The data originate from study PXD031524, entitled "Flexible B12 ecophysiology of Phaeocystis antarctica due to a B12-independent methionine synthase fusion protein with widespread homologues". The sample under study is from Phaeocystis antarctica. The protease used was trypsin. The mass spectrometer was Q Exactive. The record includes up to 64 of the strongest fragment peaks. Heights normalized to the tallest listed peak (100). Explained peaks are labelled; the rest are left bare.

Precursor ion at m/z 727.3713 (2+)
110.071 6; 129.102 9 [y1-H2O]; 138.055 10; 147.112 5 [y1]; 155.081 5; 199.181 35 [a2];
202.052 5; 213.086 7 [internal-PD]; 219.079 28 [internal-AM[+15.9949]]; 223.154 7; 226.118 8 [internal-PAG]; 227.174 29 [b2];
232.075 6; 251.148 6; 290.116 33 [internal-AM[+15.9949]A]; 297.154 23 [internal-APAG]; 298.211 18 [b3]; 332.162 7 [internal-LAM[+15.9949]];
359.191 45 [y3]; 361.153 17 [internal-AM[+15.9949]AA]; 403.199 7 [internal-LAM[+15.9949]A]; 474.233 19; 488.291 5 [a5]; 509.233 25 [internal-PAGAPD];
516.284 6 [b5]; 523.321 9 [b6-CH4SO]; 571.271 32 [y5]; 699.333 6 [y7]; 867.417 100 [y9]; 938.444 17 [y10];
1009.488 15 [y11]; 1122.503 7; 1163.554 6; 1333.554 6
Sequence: LLAM[+15.9949]AAPAGAPDPDK
Certainty: 0.99
Other possibilities: n/a
Modifications: oxidation on M4; Chemical formula: C63H104N16O21S; Calculated mass: 1452.7283 Da; Explained intensity: 85%; Bond coverage: 9 of 14; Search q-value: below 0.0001; Taxon: Phaeocystis antarctica; Neutral mass: 1452.728 Da